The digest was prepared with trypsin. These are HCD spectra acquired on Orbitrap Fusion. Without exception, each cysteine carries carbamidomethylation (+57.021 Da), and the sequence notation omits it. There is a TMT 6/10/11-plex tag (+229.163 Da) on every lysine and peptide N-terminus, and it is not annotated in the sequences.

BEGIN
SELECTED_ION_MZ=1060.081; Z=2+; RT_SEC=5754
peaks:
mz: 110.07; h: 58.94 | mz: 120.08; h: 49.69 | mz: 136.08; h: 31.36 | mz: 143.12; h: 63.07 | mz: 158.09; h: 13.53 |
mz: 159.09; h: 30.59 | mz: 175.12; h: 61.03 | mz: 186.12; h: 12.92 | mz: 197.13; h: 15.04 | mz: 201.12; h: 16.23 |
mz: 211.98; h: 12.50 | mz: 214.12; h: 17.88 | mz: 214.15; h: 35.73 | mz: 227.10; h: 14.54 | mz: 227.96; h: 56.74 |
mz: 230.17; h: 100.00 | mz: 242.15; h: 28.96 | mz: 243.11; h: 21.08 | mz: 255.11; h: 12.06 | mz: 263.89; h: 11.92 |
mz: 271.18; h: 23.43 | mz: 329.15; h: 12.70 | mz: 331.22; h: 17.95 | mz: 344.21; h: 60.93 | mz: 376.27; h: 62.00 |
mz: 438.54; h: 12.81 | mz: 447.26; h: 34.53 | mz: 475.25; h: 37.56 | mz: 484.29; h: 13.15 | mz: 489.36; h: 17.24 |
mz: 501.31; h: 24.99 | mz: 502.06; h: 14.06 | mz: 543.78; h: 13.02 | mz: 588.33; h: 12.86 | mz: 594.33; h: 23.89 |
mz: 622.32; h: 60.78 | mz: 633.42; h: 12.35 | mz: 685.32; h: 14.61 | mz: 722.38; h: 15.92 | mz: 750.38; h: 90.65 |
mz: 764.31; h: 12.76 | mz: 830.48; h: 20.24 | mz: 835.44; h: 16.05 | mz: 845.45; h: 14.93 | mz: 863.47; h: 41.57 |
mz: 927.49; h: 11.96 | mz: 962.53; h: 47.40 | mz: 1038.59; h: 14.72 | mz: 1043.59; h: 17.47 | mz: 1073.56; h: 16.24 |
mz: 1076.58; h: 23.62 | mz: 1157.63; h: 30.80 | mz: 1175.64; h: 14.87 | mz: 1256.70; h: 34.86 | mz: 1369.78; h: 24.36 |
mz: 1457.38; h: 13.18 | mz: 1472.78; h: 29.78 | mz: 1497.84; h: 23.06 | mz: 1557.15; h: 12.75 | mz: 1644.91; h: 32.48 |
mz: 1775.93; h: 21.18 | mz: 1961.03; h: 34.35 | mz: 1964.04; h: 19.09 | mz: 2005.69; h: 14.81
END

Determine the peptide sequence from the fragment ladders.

Taking the precursor at m/z 1060.081 with its charge of 2+, we get a neutral mass of 2118.147 Da.

From the C-terminus, the y series, with water plus one proton (19.018) as its origin:
y1 175.12: +156.10 = R
y 501.31: +326.19 = an unread stretch
y 830.48: +329.17 = an unread stretch
y 1043.59: +213.11 = possibly G + R, or N + V (order not shown)
y 1157.63: +114.04 = N
y 1256.70: +99.07 = V
y 1369.78: +113.08 = L/I
y 1497.84: +128.06 = Q
y 1644.91: +147.07 = F
Subtract the last y ion from the whole peptide (MH+): 474.24 = possibly M + N, after taking off the terminal +229.16 (order not shown)

The b series is read from the N-terminus and starts from a proton (1.007):
b1 344.21: +343.20 = N with the terminal +229.16
b2 475.25: +131.04 = M
b3 622.32: +147.07 = F
b4 750.38: +128.06 = Q
b5 863.47: +113.09 = L/I
b6 962.53: +99.06 = V
b7 1076.58: +114.05 = N
b8 1175.64: +99.06 = V

b 1175.64 plus y 830.48 differs from the neutral mass plus two protons by 114.04 = N

Together the steps give NMFQLVNVN(329.17 Da)(326.19 Da)R, with each open stretch written as its mass. Each L may be isoleucine.

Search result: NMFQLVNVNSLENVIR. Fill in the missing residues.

329.17 Da is SLE, whose residues add up to 329.159.
326.19 Da is NVI, whose residues add up to 326.195.
Calculated mass 2118.146 Da; observed 2118.147 Da.

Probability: 0.99
Identified fragments: [(175.12, "y1"), (501.31, "y4"), (830.48, "y7"), (1043.59, "y9"), (1157.63, "y10"), (1256.70, "y11"), (1369.78, "y12"), (1497.84, "y13"), (1644.91, "y14"), (344.21, "b1"), (475.25, "b2"), (622.32, "b3"), (750.38, "b4"), (863.47, "b5"), (962.53, "b6"), (1076.58, "b7"), (1175.64, "b8"), (158.09, "y1-NH3"), (271.18, "y2-NH3"), (484.29, "y4-NH3"), (927.49, "y8-NH3"), (845.45, "b5-H2O"), (1472.78, "b11-NH3"), (447.26, "a2"), (594.33, "a3"), (722.38, "a4"), (186.12, "VN-CO internal"), (201.12, "SL internal"), (214.12, "VN internal"), (214.15, "QL-CO internal"), (242.15, "QL internal"), (120.08, "imm(F)"), (230.17, "tag ion")]